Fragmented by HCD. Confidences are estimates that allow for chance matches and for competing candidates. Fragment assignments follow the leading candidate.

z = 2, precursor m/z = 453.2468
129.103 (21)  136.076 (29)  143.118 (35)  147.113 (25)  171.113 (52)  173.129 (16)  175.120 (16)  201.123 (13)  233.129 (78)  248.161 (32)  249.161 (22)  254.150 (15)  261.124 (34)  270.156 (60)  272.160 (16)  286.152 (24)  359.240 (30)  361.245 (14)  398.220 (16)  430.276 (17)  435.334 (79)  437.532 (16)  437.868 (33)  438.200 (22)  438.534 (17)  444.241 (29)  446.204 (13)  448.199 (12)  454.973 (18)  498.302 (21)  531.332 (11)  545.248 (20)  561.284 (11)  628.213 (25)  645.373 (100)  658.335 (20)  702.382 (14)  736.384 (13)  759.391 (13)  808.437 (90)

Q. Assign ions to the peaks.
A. [(147.113, "y1"), (248.161, "y2"), (361.245, "y3"), (498.302, "y4"), (645.373, "y5"), (808.437, "y6"), (261.124, "b2"), (545.248, "b4"), (658.335, "b5"), (129.103, "y1-H2O"), (233.129, "a2"), (444.241, "prec-H2O++"), (398.220, "internal FHI"), (448.199, "internal YFH"), (561.284, "internal YFHI"), (136.076, "Imm-Y")]

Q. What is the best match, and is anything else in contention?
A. PYFHITK
Confidence: 99%

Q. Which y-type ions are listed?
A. y1, y2, y3, y4, y5 and y6.

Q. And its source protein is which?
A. Conserved oligomeric Golgi complex subunit 8 (COG8, Q96MW5), residues 267 to 273.

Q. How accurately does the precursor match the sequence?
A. Expected m/z 453.2476; deviation -1.8 ppm.